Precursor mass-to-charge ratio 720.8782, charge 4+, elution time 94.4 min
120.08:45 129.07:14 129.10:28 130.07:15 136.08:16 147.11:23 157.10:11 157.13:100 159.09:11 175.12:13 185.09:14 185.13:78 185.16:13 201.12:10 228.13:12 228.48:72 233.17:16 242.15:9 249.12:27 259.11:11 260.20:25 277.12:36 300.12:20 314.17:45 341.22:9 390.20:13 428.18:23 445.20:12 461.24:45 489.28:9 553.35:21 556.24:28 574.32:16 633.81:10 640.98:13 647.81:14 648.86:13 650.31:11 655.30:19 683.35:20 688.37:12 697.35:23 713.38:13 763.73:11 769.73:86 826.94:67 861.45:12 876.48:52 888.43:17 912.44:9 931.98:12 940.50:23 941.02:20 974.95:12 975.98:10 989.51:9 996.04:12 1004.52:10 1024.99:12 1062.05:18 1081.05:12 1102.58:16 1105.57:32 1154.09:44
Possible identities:
1) ALEFIPSDQQVINEMVRELDGHVLK [very strong, 99%]
PTMs: none | Elemental formula: C127H206N34O40S | Error: -0.5 ppm | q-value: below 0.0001 | Source protein: Isoform 2 of Pumilio homolog 1 (PUM1, Q14671-2) | Taxon: Homo sapiens | Neutral mass: 2879.484 Da | Stretches of unproven order: A1-L2, I12-N13, M15-D20, G21-V23
Labelled peaks: 147.11 y1 | 260.20 y2 | 553.35 y5 | 648.86 y11++ | 713.38 y12++ | 826.94 y14++ | 876.48 y15++ | 940.50 y16++ | 1004.52 y17++ | 1062.05 y18++ | 1105.57 y19++ | 1154.09 y20++ | 769.73 y20+++ | 185.13 b2 | 314.17 b3 | 461.24 b4 | 574.32 b5 | 129.10 y1-H2O | 931.98 y16-NH3++ | 157.13 a2 | 157.10 int PS-CO | 185.09 int PS | 228.13 int QV | 249.12 int EF-CO | 259.11 int EF-H2O | 277.12 int EF | 300.12 int PSD | 341.22 int QVI | 390.20 int LEF | 428.18 int PSDQ | 556.24 int PSDQQ | 655.30 int PSDQQV | 120.08 immonium F

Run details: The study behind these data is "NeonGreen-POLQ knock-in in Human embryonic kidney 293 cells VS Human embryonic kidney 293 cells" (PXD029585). Sample source (organism): Homo sapiens. Sample conditions: strain: HEK-293T; material: nuclear extract; extract: mNeonGreen-Trap immunoprecipitation. The protein sample was treated with trypsin for digestion. Spectra from Orbitrap Exploris 480, fragmentation method HCD.